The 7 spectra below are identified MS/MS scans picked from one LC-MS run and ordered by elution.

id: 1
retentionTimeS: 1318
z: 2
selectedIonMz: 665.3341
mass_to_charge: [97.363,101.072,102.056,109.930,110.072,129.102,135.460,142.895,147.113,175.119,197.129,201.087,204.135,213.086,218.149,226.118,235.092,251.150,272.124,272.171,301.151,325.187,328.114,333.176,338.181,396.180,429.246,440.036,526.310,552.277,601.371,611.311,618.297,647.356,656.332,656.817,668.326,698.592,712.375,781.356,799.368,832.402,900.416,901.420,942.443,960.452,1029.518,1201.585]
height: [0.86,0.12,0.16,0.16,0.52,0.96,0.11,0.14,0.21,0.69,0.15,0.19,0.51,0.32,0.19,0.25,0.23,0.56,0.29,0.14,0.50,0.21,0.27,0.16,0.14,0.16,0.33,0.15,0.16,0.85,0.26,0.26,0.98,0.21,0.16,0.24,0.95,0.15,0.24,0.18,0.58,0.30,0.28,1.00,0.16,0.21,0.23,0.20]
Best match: KGDKPWPGMEGK (confident)
Assignments:
102.056  imm E
129.102  y1-H2O
147.113  y1
204.135  y2
301.151  b3
333.176  y3
429.246  b4
618.297  y6
656.332  parent-H2O²⁺
656.817  parent-NH3²⁺
712.375  b6
901.420  y8
1029.518  y9
1201.585  y11

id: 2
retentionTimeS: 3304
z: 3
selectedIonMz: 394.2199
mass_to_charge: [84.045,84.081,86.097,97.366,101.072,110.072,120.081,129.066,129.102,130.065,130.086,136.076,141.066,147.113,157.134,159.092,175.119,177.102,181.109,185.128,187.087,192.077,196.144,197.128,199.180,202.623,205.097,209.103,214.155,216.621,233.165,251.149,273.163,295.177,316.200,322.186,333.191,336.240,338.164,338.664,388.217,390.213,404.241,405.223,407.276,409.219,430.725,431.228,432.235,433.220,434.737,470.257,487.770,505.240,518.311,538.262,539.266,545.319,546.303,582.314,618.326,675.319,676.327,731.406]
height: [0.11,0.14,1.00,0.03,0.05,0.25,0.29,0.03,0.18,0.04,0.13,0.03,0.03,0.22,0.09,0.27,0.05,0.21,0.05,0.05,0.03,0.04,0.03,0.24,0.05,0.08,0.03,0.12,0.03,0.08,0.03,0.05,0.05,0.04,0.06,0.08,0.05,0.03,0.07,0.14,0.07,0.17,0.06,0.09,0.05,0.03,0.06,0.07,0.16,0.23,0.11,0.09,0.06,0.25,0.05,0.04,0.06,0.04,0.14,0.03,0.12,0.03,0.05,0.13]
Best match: QLAHLIDGWK (confident)
Assignments:
84.045  imm Q-NH3
84.081  imm K-NH3
86.097  imm L/I
101.072  a1
110.072  imm H
129.102  y1-H2O
130.086  y1-NH3
147.113  y1
157.134  int(LA-CO)
159.092  imm W
181.109  int(AH-CO)
185.128  int(LA)
209.103  int(AH)
214.155  a2
216.621  b4-H2O²⁺
251.149  int(HL)
273.163  b5-H2O²⁺
295.177  b3-H2O
322.186  int(LAH)
333.191  y2
388.217  parent-H2O³⁺
390.213  y3
432.235  b4-H2O
433.220  b4-NH3
434.737  y7²⁺
470.257  y8²⁺
505.240  y4
545.319  b5-H2O
546.303  b5-NH3
618.326  y5
731.406  y6

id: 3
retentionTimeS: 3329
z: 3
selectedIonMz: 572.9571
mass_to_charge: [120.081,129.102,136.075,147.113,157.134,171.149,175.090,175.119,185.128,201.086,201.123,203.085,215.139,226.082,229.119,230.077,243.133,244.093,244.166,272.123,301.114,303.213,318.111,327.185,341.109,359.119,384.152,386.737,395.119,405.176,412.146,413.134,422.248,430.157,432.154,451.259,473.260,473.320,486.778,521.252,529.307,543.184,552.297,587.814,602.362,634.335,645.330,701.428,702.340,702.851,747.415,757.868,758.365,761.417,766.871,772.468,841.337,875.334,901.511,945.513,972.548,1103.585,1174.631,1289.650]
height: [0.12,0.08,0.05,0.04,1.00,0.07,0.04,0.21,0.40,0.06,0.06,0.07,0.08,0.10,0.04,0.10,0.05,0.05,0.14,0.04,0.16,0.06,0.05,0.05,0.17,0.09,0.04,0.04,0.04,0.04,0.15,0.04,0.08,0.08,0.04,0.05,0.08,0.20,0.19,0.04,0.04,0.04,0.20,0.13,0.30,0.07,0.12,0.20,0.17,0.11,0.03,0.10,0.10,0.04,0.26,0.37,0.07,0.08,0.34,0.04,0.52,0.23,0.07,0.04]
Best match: ALENDAMAEAVEGIKR (confident)
Assignments:
157.134  a2
175.090  int(AM-CO)
175.119  y1
185.128  b2
201.086  int(AE)
201.123  int(VE-CO)
203.085  int(AM)
215.139  int(LE-CO)
226.082  int(EN-H2O)
229.119  int(VE)
230.077  int(ND)
243.133  int(LE)
244.093  int(EN)
272.123  int(AEA)
301.114  int(NDA)
303.213  y2
318.111  int(DAM)
341.109  int(END-H2O)
359.119  int(END)
386.737  y7²⁺
430.157  int(ENDA)
432.154  int(NDAM)
451.259  y8²⁺
473.320  y4
486.778  y9²⁺
552.297  y10²⁺
587.814  y11²⁺
602.362  y5
645.330  y12²⁺
701.428  y6
757.868  y14-H2O²⁺
758.365  y14-NH3²⁺
766.871  y14²⁺
772.468  y7
901.511  y8
972.548  y9
1103.585  y10
1174.631  y11
1289.650  y12

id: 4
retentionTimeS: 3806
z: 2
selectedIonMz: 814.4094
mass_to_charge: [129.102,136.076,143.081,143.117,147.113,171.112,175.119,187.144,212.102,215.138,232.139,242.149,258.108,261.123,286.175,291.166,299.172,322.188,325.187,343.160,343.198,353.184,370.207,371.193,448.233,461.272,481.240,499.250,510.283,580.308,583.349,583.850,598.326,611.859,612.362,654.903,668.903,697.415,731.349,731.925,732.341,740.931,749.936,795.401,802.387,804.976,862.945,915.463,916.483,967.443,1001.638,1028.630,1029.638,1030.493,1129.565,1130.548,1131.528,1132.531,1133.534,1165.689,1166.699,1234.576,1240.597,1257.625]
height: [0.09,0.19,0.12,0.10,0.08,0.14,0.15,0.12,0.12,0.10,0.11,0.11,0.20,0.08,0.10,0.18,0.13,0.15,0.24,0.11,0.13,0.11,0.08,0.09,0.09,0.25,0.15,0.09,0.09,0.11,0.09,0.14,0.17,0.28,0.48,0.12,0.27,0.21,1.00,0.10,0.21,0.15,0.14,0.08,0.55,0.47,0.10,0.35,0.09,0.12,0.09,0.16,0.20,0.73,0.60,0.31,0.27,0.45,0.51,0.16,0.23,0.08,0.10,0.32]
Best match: EAGLQVDLAPGEGCIR (fairly confident)
Assignments:
175.119  y1
242.149  int(AGL)
258.108  b3
299.172  int(GLQ)
343.160  int(QVD)
343.198  a4
353.184  b4-H2O
370.207  int(AGLQ)
371.193  b4
448.233  y4
481.240  b5-H2O
499.250  b5
580.308  b6-H2O
731.349  y7
802.387  y8
915.463  y9
1030.493  y10
1129.565  y11
1240.597  y12-NH3
1257.625  y12

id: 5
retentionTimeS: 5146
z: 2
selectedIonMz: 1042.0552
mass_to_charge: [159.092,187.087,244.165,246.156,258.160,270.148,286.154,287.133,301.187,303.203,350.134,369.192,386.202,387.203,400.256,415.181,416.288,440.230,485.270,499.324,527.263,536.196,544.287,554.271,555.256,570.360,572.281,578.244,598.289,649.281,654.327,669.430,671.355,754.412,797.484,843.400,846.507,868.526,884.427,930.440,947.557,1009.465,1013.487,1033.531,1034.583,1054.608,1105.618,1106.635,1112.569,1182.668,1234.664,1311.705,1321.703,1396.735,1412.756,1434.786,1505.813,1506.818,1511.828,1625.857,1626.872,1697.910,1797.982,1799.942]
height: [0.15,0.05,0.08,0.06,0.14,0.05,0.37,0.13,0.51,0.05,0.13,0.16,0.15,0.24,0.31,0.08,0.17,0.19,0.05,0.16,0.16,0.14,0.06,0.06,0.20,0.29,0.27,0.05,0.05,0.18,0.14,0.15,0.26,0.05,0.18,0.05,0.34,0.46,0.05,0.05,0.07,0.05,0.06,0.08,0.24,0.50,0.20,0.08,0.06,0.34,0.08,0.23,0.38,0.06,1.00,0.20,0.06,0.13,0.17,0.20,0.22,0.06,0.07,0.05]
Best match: VWTANVTEQWAQVAVVGPK (confident)
Assignments:
159.092  imm W
244.165  y2
258.160  a2
286.154  b2
287.133  int(TAN)
301.187  y3
369.192  b3-H2O
386.202  int(TANV)
387.203  b3
400.256  y4
440.230  b4-H2O
499.324  y5
544.287  a5
554.271  b5-H2O
555.256  b5-NH3
570.360  y6
572.281  b5
654.327  b6-NH3
669.430  y7
671.355  b6
797.484  y8
868.526  y9
884.427  b8-NH3
1033.531  parent-NH3²⁺
1054.608  y10
1182.668  y11
1311.705  y12
1412.756  y13
1511.828  y14
1625.857  y15
1626.872  y15 13C
1797.982  y17

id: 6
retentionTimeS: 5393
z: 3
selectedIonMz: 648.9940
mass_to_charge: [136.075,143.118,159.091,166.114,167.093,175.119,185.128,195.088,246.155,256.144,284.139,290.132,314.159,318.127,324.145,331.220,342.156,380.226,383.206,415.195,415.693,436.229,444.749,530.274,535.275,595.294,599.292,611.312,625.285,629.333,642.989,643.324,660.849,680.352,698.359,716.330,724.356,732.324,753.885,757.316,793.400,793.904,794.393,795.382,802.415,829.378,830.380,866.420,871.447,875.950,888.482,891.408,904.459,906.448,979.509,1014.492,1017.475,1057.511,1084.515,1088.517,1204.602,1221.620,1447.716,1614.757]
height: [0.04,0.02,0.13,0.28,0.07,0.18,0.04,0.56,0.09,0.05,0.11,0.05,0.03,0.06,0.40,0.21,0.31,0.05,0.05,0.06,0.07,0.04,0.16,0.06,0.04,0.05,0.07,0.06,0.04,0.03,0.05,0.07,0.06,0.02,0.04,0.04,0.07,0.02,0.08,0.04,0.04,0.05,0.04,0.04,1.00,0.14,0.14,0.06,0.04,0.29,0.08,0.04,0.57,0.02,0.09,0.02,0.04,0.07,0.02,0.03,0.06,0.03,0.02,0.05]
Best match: HGFPWVFADELVTDRR (confident)
Assignments:
159.091  imm W
166.114  y2²⁺
167.093  a2
175.119  y1
195.088  b2
256.144  int(PW-CO)
284.139  int(PW)
314.159  a3
324.145  b3-H2O
331.220  y2
342.156  b3
380.226  y6²⁺
383.206  int(PWV)
444.749  y7²⁺
530.274  int(FPWV)
535.275  y13³⁺
611.312  y10²⁺
625.285  b5
629.333  y5-NH3
642.989  parent-H2O³⁺
643.324  parent-NH3³⁺
660.849  y11²⁺
724.356  b6
753.885  y12²⁺
793.904  y13-NH3²⁺
802.415  y13²⁺
875.950  y14²⁺
888.482  y7
904.459  y15²⁺
1204.602  y10-NH3
1221.620  y10
1614.757  b14

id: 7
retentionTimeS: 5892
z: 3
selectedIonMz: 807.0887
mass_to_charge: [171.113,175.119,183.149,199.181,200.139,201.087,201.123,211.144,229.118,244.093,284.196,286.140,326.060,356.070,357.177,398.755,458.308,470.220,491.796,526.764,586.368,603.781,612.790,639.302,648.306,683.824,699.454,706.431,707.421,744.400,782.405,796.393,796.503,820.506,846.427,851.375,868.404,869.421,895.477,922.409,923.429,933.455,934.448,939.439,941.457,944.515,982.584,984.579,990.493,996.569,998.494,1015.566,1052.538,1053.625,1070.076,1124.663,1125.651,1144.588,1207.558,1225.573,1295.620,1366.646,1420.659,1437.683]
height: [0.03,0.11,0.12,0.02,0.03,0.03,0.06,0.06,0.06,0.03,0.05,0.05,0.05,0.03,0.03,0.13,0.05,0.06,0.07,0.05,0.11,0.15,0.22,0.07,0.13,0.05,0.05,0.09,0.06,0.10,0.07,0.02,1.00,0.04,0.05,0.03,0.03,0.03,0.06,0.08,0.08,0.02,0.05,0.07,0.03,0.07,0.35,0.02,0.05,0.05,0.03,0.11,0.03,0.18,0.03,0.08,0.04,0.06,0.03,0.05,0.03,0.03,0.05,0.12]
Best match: QVEGHTICALGDAAAWPIQGLIR (fairly confident)
Assignments:
171.113  int(LG)
175.119  y1
183.149  int(PI-CO)
200.139  a2
201.123  int(VE-CO)
211.144  int(PI)
229.118  int(VE)
244.093  int(GDA)
284.196  int(GLI)
286.140  int(VEG)
357.177  b3
398.755  y7²⁺
458.308  y4
470.220  b9²⁺
491.796  y8²⁺
526.764  b10²⁺
586.368  y5
603.781  b12-H2O²⁺
612.790  b12²⁺
639.302  b13-H2O²⁺
648.306  b13²⁺
683.824  b14²⁺
699.454  y6
796.503  y7
851.375  b8-NH3
868.404  b8
922.409  b9-NH3
939.439  b9
982.584  y8
1053.625  y9
1124.663  y10
1207.558  b12-NH3
1295.620  b13
1366.646  b14
1420.659  b15-NH3
1437.683  b15

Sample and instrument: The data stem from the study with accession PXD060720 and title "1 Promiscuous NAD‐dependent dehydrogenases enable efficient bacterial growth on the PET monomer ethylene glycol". The specimen is from Paracoccus denitrificans SD1. Cell pellets lysed in detergent with heat and sonication, reduced (TCEP), alkylated (iodoacetamide), SP3 cleanup and tryptic digest, C18 desalting; nanoLC C18 reversed-phase, Orbitrap, data-independent acquisition. Recorded for this sample: material: cells. Enzyme used for proteolysis: trypsin. Spectra were acquired by HCD fragmentation; the instrument was Orbitrap Exploris 480.